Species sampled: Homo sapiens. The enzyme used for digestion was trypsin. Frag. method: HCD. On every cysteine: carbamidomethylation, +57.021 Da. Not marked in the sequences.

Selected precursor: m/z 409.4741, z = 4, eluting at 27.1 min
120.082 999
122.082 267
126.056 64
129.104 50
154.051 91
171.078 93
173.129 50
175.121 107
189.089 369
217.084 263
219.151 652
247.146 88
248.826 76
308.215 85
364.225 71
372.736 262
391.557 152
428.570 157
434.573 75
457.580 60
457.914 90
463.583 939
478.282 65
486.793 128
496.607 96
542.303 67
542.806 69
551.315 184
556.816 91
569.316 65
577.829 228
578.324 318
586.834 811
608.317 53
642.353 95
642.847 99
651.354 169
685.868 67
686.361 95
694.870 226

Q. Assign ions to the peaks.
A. 175.12 (y1) | 308.22 (y4²⁺) | 372.74 (y5²⁺) | 248.83 (y5³⁺) | 486.79 (y7²⁺) | 551.32 (y8²⁺) | 586.83 (y9²⁺) | 391.56 (y9³⁺) | 651.35 (y10²⁺) | 434.57 (y10³⁺) | 694.87 (y11²⁺) | 463.58 (y11³⁺) | 496.61 (y12³⁺) | 247.15 (b2) | 364.23 (y5-NH3²⁺) | 478.28 (y7-NH3²⁺) | 542.81 (y8-NH3²⁺) | 577.83 (y9-H2O²⁺) | 578.32 (y9-NH3²⁺) | 642.35 (y10-H2O²⁺) | 642.85 (y10-NH3²⁺) | 685.87 (y11-H2O²⁺) | 686.36 (y11-NH3²⁺) | 219.15 (a2) | 189.09 (internal-SE-CO) | 217.08 (internal-SE) | 120.08 (imm F)

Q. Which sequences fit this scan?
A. {"FVSEAELDERRKR": "near certain, 99%"}

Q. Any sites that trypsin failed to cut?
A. 3, C-terminal to R10, R11 and K12.

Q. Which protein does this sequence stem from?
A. PSME3-interacting protein (PSME3IP1, Q9GZU8), residues 15 to 27.

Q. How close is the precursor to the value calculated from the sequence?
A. The mass error is +8.4 ppm, as the calculated m/z is 409.4707.

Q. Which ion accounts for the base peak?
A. The peak at m/z 120.082 is imm F: the immonium ion of phenylalanine.